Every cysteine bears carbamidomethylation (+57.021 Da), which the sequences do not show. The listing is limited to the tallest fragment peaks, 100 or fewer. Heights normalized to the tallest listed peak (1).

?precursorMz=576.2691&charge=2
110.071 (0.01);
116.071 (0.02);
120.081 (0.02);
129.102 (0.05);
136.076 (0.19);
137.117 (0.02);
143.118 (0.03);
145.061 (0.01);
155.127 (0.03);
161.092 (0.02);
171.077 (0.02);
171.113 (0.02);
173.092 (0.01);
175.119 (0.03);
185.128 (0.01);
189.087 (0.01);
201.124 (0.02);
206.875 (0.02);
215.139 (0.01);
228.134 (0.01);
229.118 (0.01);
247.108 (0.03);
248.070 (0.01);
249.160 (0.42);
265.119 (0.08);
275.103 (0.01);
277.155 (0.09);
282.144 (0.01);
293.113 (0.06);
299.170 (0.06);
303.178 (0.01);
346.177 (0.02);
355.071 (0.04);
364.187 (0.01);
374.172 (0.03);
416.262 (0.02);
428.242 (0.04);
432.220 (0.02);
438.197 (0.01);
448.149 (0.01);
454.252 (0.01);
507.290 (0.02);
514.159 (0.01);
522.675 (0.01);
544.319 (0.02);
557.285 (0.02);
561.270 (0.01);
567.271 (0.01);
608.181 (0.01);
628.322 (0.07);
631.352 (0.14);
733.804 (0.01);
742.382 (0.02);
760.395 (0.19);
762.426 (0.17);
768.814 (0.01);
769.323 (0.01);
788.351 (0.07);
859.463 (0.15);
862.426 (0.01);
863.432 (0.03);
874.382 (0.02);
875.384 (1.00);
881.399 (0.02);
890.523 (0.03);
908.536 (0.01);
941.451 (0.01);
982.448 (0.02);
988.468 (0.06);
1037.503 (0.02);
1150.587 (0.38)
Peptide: YISCAECLK[Label:13C(6)15N(2)], probability 99%
Chemical formula: C42[13C]6H78N10[15N]2O16S2 | Calculated monoisotopic mass: 1150.5242 Da | Precursor mass error: -0.5 ppm | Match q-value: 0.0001 | Protein's organism: Homo sapiens | Observed mass: 1150.524 Da | Order not shown by the fragments: C7-L8
Assigned peaks:
136.076 imm. Y
137.117 y1-H2O+
155.127 y1+
201.124 internal IS
248.070 internal SC
249.160 a2+
277.155 b2+
346.177 b3-H2O+
364.187 b3+
428.242 y3+
438.197 y7++
448.149 internal SCAE
557.285 y4+
628.322 y5+
788.351 y6+
875.384 y7+
988.468 y8+

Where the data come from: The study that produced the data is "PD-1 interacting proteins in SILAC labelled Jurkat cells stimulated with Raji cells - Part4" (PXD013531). Sample species: Homo sapiens. The study identifies proteins that interact with PD-1 in Jurkat T cells expressing Twin-Strep-tagged PD-1 after contact with SILAC heavy-labelled Raji B cells, expressing or lacking PD-L1, that present the superantigen SEE. Cells were analysed before stimulation and after 2 min of stimulation, in three independent replicates. Conditions of this sample: strain: Jurkat T cells with heavy-labelled Raji B cells; material: PD-1-OST affinity-purified complexes from cell lysate; extract: Strep-Tactin affinity purification. Digestion was done with trypsin. MS used: Orbitrap Fusion Lumos. Fragments with a clear isotope pattern were recalculated as singly charged ions.